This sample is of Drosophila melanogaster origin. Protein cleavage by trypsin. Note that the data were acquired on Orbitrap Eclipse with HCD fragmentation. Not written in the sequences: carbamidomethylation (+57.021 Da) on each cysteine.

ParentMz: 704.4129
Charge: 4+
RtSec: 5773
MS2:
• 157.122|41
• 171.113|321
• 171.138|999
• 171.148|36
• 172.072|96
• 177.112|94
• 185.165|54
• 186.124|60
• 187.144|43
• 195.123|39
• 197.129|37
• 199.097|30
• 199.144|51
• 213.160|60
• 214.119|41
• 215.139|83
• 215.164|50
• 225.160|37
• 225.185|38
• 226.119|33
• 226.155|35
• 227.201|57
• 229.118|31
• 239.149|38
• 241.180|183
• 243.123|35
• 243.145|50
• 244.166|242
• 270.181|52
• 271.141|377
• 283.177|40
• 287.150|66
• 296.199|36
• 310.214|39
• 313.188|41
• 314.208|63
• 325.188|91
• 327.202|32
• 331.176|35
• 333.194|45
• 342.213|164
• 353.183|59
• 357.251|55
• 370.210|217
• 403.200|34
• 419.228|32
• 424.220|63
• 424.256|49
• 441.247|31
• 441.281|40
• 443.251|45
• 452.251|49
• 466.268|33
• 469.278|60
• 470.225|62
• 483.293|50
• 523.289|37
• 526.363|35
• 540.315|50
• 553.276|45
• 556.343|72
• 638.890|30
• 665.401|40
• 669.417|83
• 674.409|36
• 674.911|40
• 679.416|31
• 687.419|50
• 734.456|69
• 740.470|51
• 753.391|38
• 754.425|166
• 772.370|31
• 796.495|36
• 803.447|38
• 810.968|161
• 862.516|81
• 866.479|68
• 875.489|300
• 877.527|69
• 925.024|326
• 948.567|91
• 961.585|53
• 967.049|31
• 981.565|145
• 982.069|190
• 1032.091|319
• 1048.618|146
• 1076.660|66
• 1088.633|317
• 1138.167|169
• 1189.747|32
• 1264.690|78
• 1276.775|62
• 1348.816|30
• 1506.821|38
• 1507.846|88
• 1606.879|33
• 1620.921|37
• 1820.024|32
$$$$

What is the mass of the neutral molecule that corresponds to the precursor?
Mass (neutral) 2813.622 Da, computed as (m/z − 1.00728) × 4.

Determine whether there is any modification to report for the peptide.
Negative.

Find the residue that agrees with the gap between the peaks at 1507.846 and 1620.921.
The residue mass of leucine or isoleucine (L/I) is 113.084, which matches the gap of 113.075.

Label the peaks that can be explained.
171.11 -> b2, 171.15 -> internal VV-CO, 172.07 -> internal GN, 185.17 -> internal VL-CO, 186.12 -> internal NV-CO, 187.14 -> internal LT-CO, 197.13 -> internal LT-H2O, 199.14 -> internal VV, 213.16 -> internal VL, 214.12 -> internal NV, 215.14 -> internal LT, 226.16 -> y2-H2O, 229.12 -> internal VE, 244.17 -> y2, 270.18 -> b3, 271.14 -> internal VGN, 296.20 -> internal VLT-H2O, 313.19 -> internal NVV, 314.21 -> internal VLT, 327.20 -> b4, 357.25 -> y3, 370.21 -> internal VVGN, 424.22 -> b5-NH3, 441.25 -> b5, 443.25 -> internal TLVE, 466.27 -> y9-NH3++, 523.29 -> b6-NH3, 540.32 -> b6, 556.34 -> y5, 638.89 -> y12++, 665.40 -> y13-H2O++, 674.41 -> y13++, 674.91 -> y13++ isotope, 734.46 -> b8-H2O, 740.47 -> y7, 754.43 -> y14++, 810.97 -> y15++, 866.48 -> y16-H2O++, 875.49 -> y16++, 877.53 -> y8, 925.02 -> y17++, 948.57 -> y9, 981.57 -> y18++, 982.07 -> y18++ isotope, 1032.09 -> y19++, 1076.66 -> y10, 1088.63 -> y20++, 1138.17 -> y21++, 1189.75 -> y11, 1276.78 -> y12, 1507.85 -> y14, 1620.92 -> y15

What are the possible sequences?
AVVGNVVLTLVEICASLKAHALAQLPK (near certain, 99%)

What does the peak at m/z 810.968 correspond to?
Ion y15++ is the peak at m/z 810.968: the last 15 residues (ICASLKAHALAQLPK), charge 2+.